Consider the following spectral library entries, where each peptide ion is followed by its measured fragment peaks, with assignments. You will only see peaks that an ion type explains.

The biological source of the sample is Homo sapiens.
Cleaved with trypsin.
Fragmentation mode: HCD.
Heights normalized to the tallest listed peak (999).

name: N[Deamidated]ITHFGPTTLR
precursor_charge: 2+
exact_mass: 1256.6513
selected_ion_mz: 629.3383
peak_mz: [110.072,120.081,158.093,175.120,187.145,201.124,211.120,215.140,221.104,229.120,239.115,257.140,271.181,285.136,288.204,312.159,330.167,352.200,368.170,386.185,439.233,449.214,464.755,467.227,515.281,586.303,587.357,614.302,627.349,644.375,774.423,791.444,928.500,1029.550]
RelativeIntensity: [354,18,17,181,16,335,57,12,72,93,266,102,10,123,48,12,24,13,19,85,82,105,55,154,16,84,189,79,80,979,25,999,156,88]
ann: ["immonium H","immonium F","y1-NH3","y1","internal IT-CO","a2","internal TH-CO","internal IT","internal TH-H2O","b2","internal TH","internal HF-CO","y2-NH3","internal HF","y2","b3-H2O","b3","internal ITH","internal THF-H2O","internal THF","a4","b4-H2O","y8(2+)","b4","y9(2+)","a5","y5","b5","y6-NH3","y6","y7-NH3","y7","y8","y9"]
Reliability: near certain

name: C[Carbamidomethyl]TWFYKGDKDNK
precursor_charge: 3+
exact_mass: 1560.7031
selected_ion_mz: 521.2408
peak_mz: [120.081,129.102,133.043,136.075,147.112,159.091,234.090,244.074,244.129,261.155,262.084,376.181,402.713,430.150,448.163,484.243,557.775,642.301,650.818,658.316,676.327,804.421,967.476]
RelativeIntensity: [277,999,382,311,62,486,434,52,128,409,188,75,51,79,85,158,295,168,341,54,268,197,219]
ann: ["immonium F","y1-H2O","a1","immonium Y","y1","immonium W","a2","b2-H2O","y2-NH3","y2","b2","y3","y7(2+)","b3-H2O","b3","y8(2+)","y9(2+)","y10-NH3(2+)","y10(2+)","y6-H2O","y6","y7","y8"]
Reliability: near certain

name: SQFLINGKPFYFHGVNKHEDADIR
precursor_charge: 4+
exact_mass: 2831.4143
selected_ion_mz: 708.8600
peak_mz: [110.072,120.082,136.077,158.094,175.120,186.124,198.089,199.072,199.182,216.099,217.135,227.177,228.136,233.166,245.130,261.160,271.179,288.204,300.171,346.144,363.168,408.194,428.201,474.269,476.255,536.291,555.266,589.297,695.855,718.339,769.389,850.919,851.415,855.397,972.974,983.499,1097.548,1122.565,1196.620,1215.618,1253.639]
RelativeIntensity: [90,107,29,29,166,49,23,55,38,413,38,12,12,116,54,99,59,999,15,38,202,61,41,86,35,27,13,45,25,91,25,22,26,117,146,58,35,14,12,32,46]
ann: ["immonium H","immonium F","immonium Y","y1-NH3","y1","internal GK","b2-H2O","b2-NH3","internal LI-CO","b2","internal PF-CO","internal LI","internal IN","internal FL-CO","internal PF","internal FL","y2-NH3","y2","internal NGK","b3-NH3","b3","internal PFY","y7(2+)","y4","b4","internal KPFY","internal PFYF","y5","y12(2+)","y6","y13(2+)","y14(2+)","y14(2+)+i","y7","y16(2+)","y8","y9","b19(2+)","y10","b21(2+)","y11"]
Reliability: near certain

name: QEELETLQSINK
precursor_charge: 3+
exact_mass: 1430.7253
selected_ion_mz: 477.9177
peak_mz: [129.103,130.087,147.113,173.129,187.145,197.129,198.088,201.124,213.088,215.140,216.099,225.123,228.136,230.114,231.098,240.099,241.082,242.151,243.136,244.130,258.109,259.091,261.157,286.165,311.172,315.170,326.172,329.183,343.199,344.182,351.712,354.168,359.156,369.142,370.125,372.176,374.241,387.152,461.273,472.243,482.226,483.213,500.237,571.322,572.307,589.332,601.285,611.269,629.279,702.419,712.316,730.328,803.465,825.402]
RelativeIntensity: [351,86,163,132,217,79,85,80,173,137,83,70,58,83,55,131,280,117,152,252,204,66,836,173,123,47,125,86,64,57,37,86,39,206,337,83,232,414,999,73,294,204,269,390,940,979,84,217,238,251,470,264,158,43]
ann: ["y1-H2O","y1-NH3","y1","internal SI-CO","internal TL-CO","internal TL-H2O","internal QS-H2O","internal SI","internal ET-H2O","internal TL","internal QS","internal EL-H2O","internal IN","a2","internal ET","b2-H2O","b2-NH3","internal LQ","internal EL","y2-NH3","b2","internal EE","y2","y5-H2O(2+)","internal LQS-H2O","internal SIN","internal LET-H2O","internal LQS","y6-NH3(2+)","internal LET","y6(2+)","internal EEL-H2O","a3","b3-H2O","b3-NH3","internal EEL","y3","b3","y4","p-NH3(3+)","b4-H2O","b4-NH3","b4","y5-H2O","y5-NH3","y5","a5","b5-H2O","b5","y6","b6-H2O","b6","y7","b7-H2O"]
Reliability: near certain

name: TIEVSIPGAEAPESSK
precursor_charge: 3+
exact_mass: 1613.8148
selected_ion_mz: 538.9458
peak_mz: [127.087,129.102,130.086,147.113,155.081,173.092,173.128,183.112,187.144,199.107,201.086,201.123,211.108,215.139,226.118,227.102,229.117,234.144,243.133,258.108,272.123,274.139,280.128,298.139,309.658,314.134,316.150,321.177,326.170,342.201,344.181,355.160,397.244,415.255,425.236,426.196,443.249,450.218,477.728,486.735,512.271,529.262,530.279,547.272,600.294,618.308,625.355,643.365,729.347,747.350,818.386,857.398,875.408,954.447,972.462]
RelativeIntensity: [44,61,18,55,216,43,36,43,722,31,70,90,34,282,180,77,66,47,72,20,39,169,136,265,19,32,85,210,36,34,240,221,94,16,19,100,75,19,87,999,253,74,100,856,32,492,159,49,65,325,209,39,528,36,523]
ann: ["internal PG-CO","y1-H2O","y1-NH3","y1","internal PG","internal AE-CO","internal SI-CO","internal SI-H2O","a2","internal PE-CO","internal AE","internal SI","internal EV-H2O","b2","internal PGA","internal PE","internal EV","y2","internal IE","internal GAE","internal AEA","y5(2+)","internal EAP-H2O","internal EAP","y6(2+)","internal PES","internal EVS","y3","b3-H2O","internal IEV","b3","internal PGAE","internal VSIP","a4","b4-H2O","internal PGAEA","b4","y4","y10-H2O(2+)","y10(2+)","b5-H2O","y5-H2O","b5","y5","y6-H2O","y6","b6-H2O","b6","y7-H2O","y7","y8","y9-H2O","y9","y10-H2O","y10"]
Reliability: near certain